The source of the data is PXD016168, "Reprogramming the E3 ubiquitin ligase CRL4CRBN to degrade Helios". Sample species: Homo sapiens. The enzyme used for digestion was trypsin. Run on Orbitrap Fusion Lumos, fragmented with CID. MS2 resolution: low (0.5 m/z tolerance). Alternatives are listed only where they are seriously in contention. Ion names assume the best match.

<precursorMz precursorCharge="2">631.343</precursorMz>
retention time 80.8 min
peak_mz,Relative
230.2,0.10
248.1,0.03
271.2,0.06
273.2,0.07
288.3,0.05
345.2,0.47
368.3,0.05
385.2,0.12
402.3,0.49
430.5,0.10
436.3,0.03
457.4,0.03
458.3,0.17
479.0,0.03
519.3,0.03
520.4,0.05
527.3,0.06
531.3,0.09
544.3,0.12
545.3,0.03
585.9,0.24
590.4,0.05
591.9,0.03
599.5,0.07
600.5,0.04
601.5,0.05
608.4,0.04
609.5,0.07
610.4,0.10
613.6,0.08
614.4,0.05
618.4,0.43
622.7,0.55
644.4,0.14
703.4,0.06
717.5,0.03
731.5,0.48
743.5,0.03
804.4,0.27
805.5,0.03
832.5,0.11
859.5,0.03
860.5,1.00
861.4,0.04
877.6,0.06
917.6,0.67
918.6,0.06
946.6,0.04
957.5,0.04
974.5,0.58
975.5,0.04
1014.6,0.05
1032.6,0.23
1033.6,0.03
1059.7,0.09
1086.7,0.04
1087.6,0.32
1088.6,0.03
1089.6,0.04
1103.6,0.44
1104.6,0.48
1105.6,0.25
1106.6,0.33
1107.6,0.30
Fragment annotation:
* 288.3 = y(2) +LR
* 402.3 = y(3) +N
* 531.3 = y(4) +E
* 644.4 = y(5) +L
* 804.4 = y(6) +C[Carbamidomethyl]
* 917.6 = y(7) +L
* 345.2 = b(1) +[TMT6plex]-D
* 458.3 = b(2) +L
* 618.4 = b(3) +C[Carbamidomethyl]
* 731.5 = b(4) +L
* 860.5 = b(5) +E
* 974.5 = b(6) +N
* 1087.6 = b(7) +L
* 271.2 = y(2)-NH3
* 385.2 = y(3)-NH3
* 957.5 = b(6)-NH3
* 430.5 = a(2)
* 590.4 = a(3)
* 703.4 = a(4)
* 832.5 = a(5)
* 946.6 = a(6)
* 1059.7 = a(7)
* 622.7 = prec-H2O 2+
* 805.5 = y(6) isotope
* 861.4 = b(5) isotope
* 918.6 = y(7) isotope
* 975.5 = b(6) isotope
* 1088.6 = b(7) isotope
Match: [TMT6plex]-DLC[Carbamidomethyl]LENLR [99%]
Molecular formula: C50[13C]4H93N14[15N]O17S
Intensity explained: 64%
Backbone bonds with an ion: 7 of 7
Taxon: Homo sapiens
Precursor neutral mass: 1260.671 Da